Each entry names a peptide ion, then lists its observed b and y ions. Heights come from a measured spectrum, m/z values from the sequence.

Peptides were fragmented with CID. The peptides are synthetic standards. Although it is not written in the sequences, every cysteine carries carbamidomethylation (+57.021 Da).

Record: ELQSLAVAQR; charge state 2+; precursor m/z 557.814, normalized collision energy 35
175.119 4 y1+
243.134 3 b2+
272.664 1 y5++
303.178 17 y2+
329.206 1 y6++
371.193 6 b3+
372.722 1 y7++
374.215 75 y3+
436.751 18 y8++
458.225 3 b4+
473.283 60 y4+
493.293 1 y9++
544.320 100 y5+
571.309 17 b5+
642.346 17 b6+
657.404 12 y6+
741.414 16 b7+
744.436 33 y7+
812.451 9 b8+
872.495 10 y8+
940.510 5 b9+
985.579 1 y9+

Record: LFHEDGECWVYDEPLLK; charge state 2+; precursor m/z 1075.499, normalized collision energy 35
373.281 1 y3+
398.219 6 b3+
470.334 22 y4+
494.695 1 b8++
527.261 7 b4+
587.735 1 b9++
599.376 25 y5+
637.269 1 b10++
642.288 13 b5+
699.310 4 b6+
714.403 11 y6+
718.801 1 b11++
776.314 1 b12++
812.372 1 y13++
828.352 19 b7+
840.835 1 b13++
876.893 2 y14++
877.467 47 y7+
889.362 2 b14++
945.422 100 y15++
976.535 21 y8+
988.383 16 b8+
1002.446 5 b16++
1018.957 9 y16++
1162.614 21 y9+
1174.462 19 b9+
1273.531 52 b10+
1322.645 30 y10+
1436.594 19 b11+
1451.688 7 y11+
1508.709 38 y12+
1551.621 51 b12+
1623.736 36 y13+
1680.663 36 b13+
1752.779 24 y14+
1777.716 1 b14+
1889.837 3 y15+
1890.800 6 b15+

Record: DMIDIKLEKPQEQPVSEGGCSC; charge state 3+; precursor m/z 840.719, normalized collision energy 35
247.075 3 b2+
266.081 7 y2+
360.159 4 b3+
426.111 3 y3+
475.186 10 b4+
483.133 9 y4+
540.154 16 y5+
543.797 2 b9++
588.270 14 b5+
592.323 1 b10++
656.352 3 b11++
669.197 12 y6+
716.365 5 b6+
720.874 16 b12++
756.229 71 y7+
781.832 28 y14++
784.903 80 b13++
829.449 8 b7+
833.429 1 b14++
846.354 1 y15++
855.297 2 y8+
882.964 100 b15++
902.896 9 y16++
926.480 23 b16++
952.350 59 y9+
958.491 35 b8+
966.943 24 y17++
991.001 48 b17++
1019.512 11 b18++
1023.485 14 y18++
1048.022 27 b19++
1080.408 9 y10+
1080.999 57 y19++
1086.586 6 b9+
1128.038 58 b20++
1137.541 37 y20++
1171.554 54 b21++
1183.639 1 b10+
1209.451 5 y11+
1311.698 1 b11+
1337.510 1 y12+
1434.562 6 y13+
1440.740 2 b12+
1568.799 1 b13+

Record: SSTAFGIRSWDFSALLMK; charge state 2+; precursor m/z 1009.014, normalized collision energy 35
391.237 12 y3+
454.235 4 b9++
494.225 2 b5+
504.321 9 y4+
547.275 2 b10++
551.246 2 b6+
555.786 2 y9++
575.359 7 y5+
599.302 3 y10++
662.391 10 y6+
664.330 8 b7+
677.353 6 y11++
678.323 4 b12++
721.839 7 b13++
757.357 20 b14++
762.406 7 y13++
809.459 84 y7+
813.899 22 b15++
820.431 17 b8+
835.940 5 y14++
870.441 16 b16++
871.458 8 y15++
907.463 24 b9+
921.982 9 y16++
924.486 13 y8+
935.961 16 b17++
965.498 24 y17++
1093.542 10 b10+
1110.565 7 y9+
1197.597 9 y10+
1208.569 100 b11+
1353.698 6 y11+
1355.638 16 b12+
1442.670 9 b13+
1466.782 1 y12+
1513.707 19 b14+
1523.804 8 y13+
1626.791 34 b15+
1670.872 3 y14+
1739.875 37 b16+
1741.909 6 y15+
1842.957 4 y16+
1870.916 15 b17+

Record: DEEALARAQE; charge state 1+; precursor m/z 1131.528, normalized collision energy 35
347.156 1 y3+
374.119 1 b3+
445.157 2 b4+
503.257 1 y4+
558.241 2 b5+
574.294 1 y5+
629.278 3 b6+
687.378 2 y6+
758.416 32 y7+
785.379 10 b7+
856.416 3 b8+
887.458 33 y8+
984.474 16 b9+
1016.501 100 y9+

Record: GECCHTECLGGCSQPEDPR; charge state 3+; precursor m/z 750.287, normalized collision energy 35
272.172 23 y2+
307.151 2 y5++
347.102 1 b3+
371.180 1 y6++
373.123 1 b6++
387.199 2 y3+
414.696 1 y7++
494.711 1 y8++
507.133 1 b4+
516.241 1 y4+
517.660 3 b8++
523.222 1 y9++
551.733 4 y10++
574.202 3 b9++
602.713 3 b10++
608.275 1 y11++
613.294 37 y5+
631.223 2 b11++
644.192 2 b5+
688.290 4 y12++
711.239 7 b12++
741.353 23 y6+
745.239 1 b6+
754.755 1 b13++
803.335 1 y14++
818.784 42 b14++
828.385 6 y7+
867.310 1 b15++
871.865 1 y15++
874.282 5 b7+
931.832 6 b16++
951.880 1 y16++
988.415 3 y8+
989.345 100 b17++
1031.895 1 y17++
1034.312 1 b8+
1045.437 2 y9+
1096.417 1 y18++
1102.458 4 y10+
1147.396 4 b9+
1204.418 2 b10+
1215.542 1 y11+
1261.439 2 b11+
1375.573 1 y12+
1421.470 1 b12+
1508.502 1 b13+
1636.561 2 b14+

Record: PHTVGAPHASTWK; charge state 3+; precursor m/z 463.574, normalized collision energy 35
147.113 3 y1+
167.100 1 y2++
218.121 1 b4++
235.119 60 b2+
261.140 2 y4++
282.150 1 b6++
330.677 2 b7++
333.192 3 y2+
336.167 3 b3+
365.188 3 y6++
399.206 15 b8++
413.714 18 y7++
434.240 2 y3+
434.725 64 b9++
449.233 9 y8++
477.743 18 y9++
478.241 3 b10++
492.257 2 b5+
521.272 9 y4+
527.277 18 y10++
528.765 8 b11++
563.294 9 b6+
577.801 100 y11++
592.309 18 y5+
621.804 6 b12++
646.331 15 y12++
660.346 1 b7+
729.368 4 y6+
797.405 1 b8+
826.421 12 y7+
897.458 1 y8+
954.479 6 y9+
955.474 4 b10+
1053.548 1 y10+
1154.595 1 y11+

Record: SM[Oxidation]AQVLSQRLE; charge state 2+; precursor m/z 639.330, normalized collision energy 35
235.075 15 b2+
261.145 10 y2+
306.112 9 b3+
373.214 1 y6++
417.246 34 y3+
434.170 15 b4+
486.777 3 y8++
509.261 54 b9++
522.296 7 y9++
533.239 48 b5+
545.304 26 y4+
565.803 64 b10++
595.814 9 y10++
632.336 90 y5+
646.323 12 b6+
733.355 11 b7+
745.420 100 y6+
844.489 46 y7+
861.413 14 b8+
972.547 16 y8+
1017.515 23 b9+
1043.584 41 y9+
1130.599 3 b10+

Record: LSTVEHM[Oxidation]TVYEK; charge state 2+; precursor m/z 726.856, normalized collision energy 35
276.155 13 y2+
302.171 3 b3+
401.239 4 b4+
439.219 61 y3+
458.216 1 b8++
462.218 12 y7++
526.740 5 y8++
530.282 8 b5+
538.287 14 y4+
576.274 35 y9++
589.282 2 b10++
626.798 100 y10++
639.335 39 y5+
653.803 3 b11++
667.341 26 b6+
670.314 63 y11++
786.370 37 y6+
814.376 17 b7+
915.424 11 b8+
923.429 100 y7+
1014.492 45 b9+
1052.472 82 y8+
1151.540 18 y9+
1177.556 29 b10+
1252.588 9 y10+
1306.598 35 b11+
1339.620 1 y11+